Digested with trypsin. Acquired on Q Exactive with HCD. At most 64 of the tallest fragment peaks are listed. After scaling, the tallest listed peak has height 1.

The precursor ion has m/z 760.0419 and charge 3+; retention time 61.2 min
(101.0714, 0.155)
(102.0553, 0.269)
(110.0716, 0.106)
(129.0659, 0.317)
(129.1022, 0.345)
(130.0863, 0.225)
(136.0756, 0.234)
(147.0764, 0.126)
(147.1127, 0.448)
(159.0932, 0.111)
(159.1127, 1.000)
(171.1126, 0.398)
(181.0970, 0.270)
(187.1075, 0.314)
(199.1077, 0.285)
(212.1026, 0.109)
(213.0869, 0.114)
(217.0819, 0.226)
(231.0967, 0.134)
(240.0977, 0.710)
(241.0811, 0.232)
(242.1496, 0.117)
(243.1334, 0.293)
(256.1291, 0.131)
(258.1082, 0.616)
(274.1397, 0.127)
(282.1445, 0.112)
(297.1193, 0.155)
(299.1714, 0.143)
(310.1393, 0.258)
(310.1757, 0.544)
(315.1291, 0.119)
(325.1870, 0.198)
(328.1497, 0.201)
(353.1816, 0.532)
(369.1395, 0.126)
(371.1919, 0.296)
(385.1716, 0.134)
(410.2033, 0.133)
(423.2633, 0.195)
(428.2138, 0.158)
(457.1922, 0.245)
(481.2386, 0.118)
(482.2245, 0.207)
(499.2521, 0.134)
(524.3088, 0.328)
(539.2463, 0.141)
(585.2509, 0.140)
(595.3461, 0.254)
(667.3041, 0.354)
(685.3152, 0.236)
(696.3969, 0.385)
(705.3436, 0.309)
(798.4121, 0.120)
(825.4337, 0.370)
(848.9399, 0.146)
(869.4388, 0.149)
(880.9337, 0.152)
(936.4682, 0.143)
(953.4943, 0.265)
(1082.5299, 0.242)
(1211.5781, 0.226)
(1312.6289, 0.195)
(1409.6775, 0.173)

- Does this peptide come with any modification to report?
  Modifications to report: none.

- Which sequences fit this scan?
  EQLEQGLAPTEEQETATLYK - almost certain, 98%

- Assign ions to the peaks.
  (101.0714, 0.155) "Q immonium"
(102.0553, 0.269) "a1"
(110.0716, 0.106) "n/a"
(129.0659, 0.317) "n/a"
(129.1022, 0.345) "y1-H2O"
(130.0863, 0.225) "y1-NH3"
(136.0756, 0.234) "Y immonium"
(147.0764, 0.126) "y2-NH3++"
(147.1127, 0.448) "y1"
(159.0932, 0.111) "n/a"
(159.1127, 1.000) "n/a"
(171.1126, 0.398) "internal-GL"
(181.0970, 0.270) "internal-PT-H2O"
(187.1075, 0.314) "n/a"
(199.1077, 0.285) "internal-PT"
(212.1026, 0.109) "n/a"
(213.0869, 0.114) "internal-TE-H2O"
(217.0819, 0.226) "n/a"
(231.0967, 0.134) "internal-TE"
(240.0977, 0.710) "b2-H2O"
(241.0811, 0.232) "b2-NH3"
(242.1496, 0.117) "internal-QL"
(243.1334, 0.293) "internal-LE"
(256.1291, 0.131) "internal-TAT-H2O"
(258.1082, 0.616) "b2"
(274.1397, 0.127) "internal-TAT"
(282.1445, 0.112) "n/a"
(297.1193, 0.155) "internal-EQG-H2O"
(299.1714, 0.143) "internal-QGL"
(310.1393, 0.258) "internal-PTE-H2O"
(310.1757, 0.544) "y2"
(315.1291, 0.119) "internal-EQG"
(325.1870, 0.198) "n/a"
(328.1497, 0.201) "internal-PTE"
(353.1816, 0.532) "b3-H2O"
(369.1395, 0.126) "n/a"
(371.1919, 0.296) "b3"
(385.1716, 0.134) "n/a"
(410.2033, 0.133) "n/a"
(423.2633, 0.195) "y3"
(428.2138, 0.158) "internal-LEQG"
(457.1922, 0.245) "internal-PTEE"
(481.2386, 0.118) "n/a"
(482.2245, 0.207) "b4-H2O"
(499.2521, 0.134) "internal-QLEQ"
(524.3088, 0.328) "y4"
(539.2463, 0.141) "n/a"
(585.2509, 0.140) "internal-PTEEQ"
(595.3461, 0.254) "y5"
(667.3041, 0.354) "b6-H2O"
(685.3152, 0.236) "b6"
(696.3969, 0.385) "y6"
(705.3436, 0.309) "y12++"
(798.4121, 0.120) "n/a"
(825.4337, 0.370) "y7"
(848.9399, 0.146) "n/a"
(869.4388, 0.149) "b8"
(880.9337, 0.152) "y16-H2O++"
(936.4682, 0.143) "y8-NH3"
(953.4943, 0.265) "y8"
(1082.5299, 0.242) "y9"
(1211.5781, 0.226) "y10"
(1312.6289, 0.195) "y11"
(1409.6775, 0.173) "y12"

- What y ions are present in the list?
  y1, y2, y3, y4, y5, y6, y7, y8, y9, y10, y11 and y12.

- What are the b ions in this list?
  b2, b3, b6 and b8.

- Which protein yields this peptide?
  Protein panoramix (Panx, Q9W2H9), residues 439 to 458.

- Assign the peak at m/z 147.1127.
  The m/z 147.1127 peak is y1, meaning the last residue (K), charge 1+.